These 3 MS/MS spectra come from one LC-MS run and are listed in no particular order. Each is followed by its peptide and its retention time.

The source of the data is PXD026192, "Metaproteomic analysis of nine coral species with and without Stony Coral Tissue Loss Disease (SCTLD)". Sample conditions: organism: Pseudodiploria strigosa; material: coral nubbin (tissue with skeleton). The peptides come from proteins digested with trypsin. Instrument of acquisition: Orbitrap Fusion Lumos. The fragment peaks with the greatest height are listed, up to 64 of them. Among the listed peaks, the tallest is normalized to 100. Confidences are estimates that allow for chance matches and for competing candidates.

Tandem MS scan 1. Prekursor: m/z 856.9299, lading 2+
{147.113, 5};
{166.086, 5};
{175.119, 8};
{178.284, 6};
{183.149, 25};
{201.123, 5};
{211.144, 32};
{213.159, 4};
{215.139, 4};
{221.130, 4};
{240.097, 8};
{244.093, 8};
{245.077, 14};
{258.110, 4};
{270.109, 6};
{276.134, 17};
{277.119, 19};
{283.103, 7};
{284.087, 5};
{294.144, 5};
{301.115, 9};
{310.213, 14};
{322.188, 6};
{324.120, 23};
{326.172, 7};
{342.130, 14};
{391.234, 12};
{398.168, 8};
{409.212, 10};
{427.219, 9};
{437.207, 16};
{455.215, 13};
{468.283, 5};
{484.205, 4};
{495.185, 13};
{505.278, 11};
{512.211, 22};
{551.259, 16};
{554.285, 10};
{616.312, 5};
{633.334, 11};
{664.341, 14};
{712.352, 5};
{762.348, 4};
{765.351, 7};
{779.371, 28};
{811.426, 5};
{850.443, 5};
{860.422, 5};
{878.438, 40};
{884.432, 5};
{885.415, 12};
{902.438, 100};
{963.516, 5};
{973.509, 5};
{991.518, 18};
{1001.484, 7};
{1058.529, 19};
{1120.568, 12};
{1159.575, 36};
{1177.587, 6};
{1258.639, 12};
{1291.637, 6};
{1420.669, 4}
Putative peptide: EDPLVTGVPGN[Deamidated]QNPFK (highly likely, 95%)
Explained peaks: y1 = 147.11; y3 = 391.23; y4 = 505.28; y5 = 633.33; y8 = 902.44; y10 = 1058.53; y11 = 1159.58; y12 = 1258.64; b2 = 245.08; b3 = 342.13; b4 = 455.22; b5 = 554.29; b7 = 712.35; b8 = 811.43; y5-NH3 = 616.31; y8-NH3 = 885.42; b3-H2O = 324.12; b4-H2O = 437.21; a4 = 427.22; internal PL-CO = 183.15; internal VT = 201.12; internal PL = 211.14; internal LV = 213.16; internal N[Deamidated]Q = 244.09; internal PGN[Deamidated] = 270.11; internal GN[Deamidated]Q = 301.12; internal PLV = 310.21; internal DPL = 326.17; internal PGN[Deamidated]Q = 398.17; internal PLVTG = 468.28; internal PGN[Deamidated]QN = 512.21
Retention time: 49.4 min

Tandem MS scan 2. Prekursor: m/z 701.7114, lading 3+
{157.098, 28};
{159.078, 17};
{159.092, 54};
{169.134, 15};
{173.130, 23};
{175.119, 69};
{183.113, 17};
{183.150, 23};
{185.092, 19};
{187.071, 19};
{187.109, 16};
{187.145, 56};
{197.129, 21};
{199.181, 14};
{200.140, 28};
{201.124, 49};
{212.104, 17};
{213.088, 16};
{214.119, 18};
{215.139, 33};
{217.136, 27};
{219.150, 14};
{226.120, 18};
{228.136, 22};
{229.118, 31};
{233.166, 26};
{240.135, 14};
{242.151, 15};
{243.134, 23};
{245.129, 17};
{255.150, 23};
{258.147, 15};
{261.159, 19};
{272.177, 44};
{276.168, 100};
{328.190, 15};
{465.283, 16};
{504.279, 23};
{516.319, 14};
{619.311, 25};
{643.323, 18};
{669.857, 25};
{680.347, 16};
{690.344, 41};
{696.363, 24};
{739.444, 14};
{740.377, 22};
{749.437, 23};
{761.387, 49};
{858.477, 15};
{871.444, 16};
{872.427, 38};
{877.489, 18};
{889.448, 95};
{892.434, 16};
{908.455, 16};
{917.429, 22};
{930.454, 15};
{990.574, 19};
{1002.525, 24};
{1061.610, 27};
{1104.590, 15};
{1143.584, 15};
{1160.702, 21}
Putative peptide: GVGVAELLFNTIQAADIDTR (almost certain, 99%)
Explained peaks: y1 = 175.12; y2 = 276.17; y4 = 504.28; y5 = 619.31; y6 = 690.34; y7 = 761.39; y8 = 889.45; y9 = 1002.53; b2 = 157.10; b3 = 214.12; b8 = 739.44; y8-H2O = 871.44; y8-NH3 = 872.43; internal GVA = 228.14
Retention time: 70.8 min

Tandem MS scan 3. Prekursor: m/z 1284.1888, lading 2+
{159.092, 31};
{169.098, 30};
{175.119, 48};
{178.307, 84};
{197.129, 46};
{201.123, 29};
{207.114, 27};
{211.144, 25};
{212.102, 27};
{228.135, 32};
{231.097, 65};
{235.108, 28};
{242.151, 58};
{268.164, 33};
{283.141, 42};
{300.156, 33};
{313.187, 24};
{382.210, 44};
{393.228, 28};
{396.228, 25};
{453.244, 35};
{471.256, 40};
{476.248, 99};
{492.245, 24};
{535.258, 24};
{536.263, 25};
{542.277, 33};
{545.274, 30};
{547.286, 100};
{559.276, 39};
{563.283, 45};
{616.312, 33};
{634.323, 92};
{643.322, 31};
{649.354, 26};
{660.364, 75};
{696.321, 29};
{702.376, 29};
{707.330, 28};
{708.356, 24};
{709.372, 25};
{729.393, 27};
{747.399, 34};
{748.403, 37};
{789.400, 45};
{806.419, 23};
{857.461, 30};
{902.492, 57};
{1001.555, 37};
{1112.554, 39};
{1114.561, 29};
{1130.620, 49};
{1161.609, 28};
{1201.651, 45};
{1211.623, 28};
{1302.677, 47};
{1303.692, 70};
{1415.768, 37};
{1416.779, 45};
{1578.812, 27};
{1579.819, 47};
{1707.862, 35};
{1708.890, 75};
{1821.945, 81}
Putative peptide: AAVYSAAILEYLTAEVLELAGNASK (almost certain, 99%)
Explained peaks: y5 = 476.25; y6 = 547.29; y7 = 660.36; y8 = 789.40; y9 = 902.49; y10 = 1001.56; y11 = 1130.62; y12 = 1201.65; y13 = 1302.68; y14 = 1415.77; y15 = 1578.81; y16 = 1707.86; b3 = 242.15; b5 = 492.25; b6 = 563.28; b7 = 634.32; b8 = 747.40; b6-H2O = 545.27; b7-H2O = 616.31; b8-H2O = 729.39; internal AEV = 300.16; y14 isotope = 1416.78; y15 isotope = 1579.82
Retention time: 76.4 min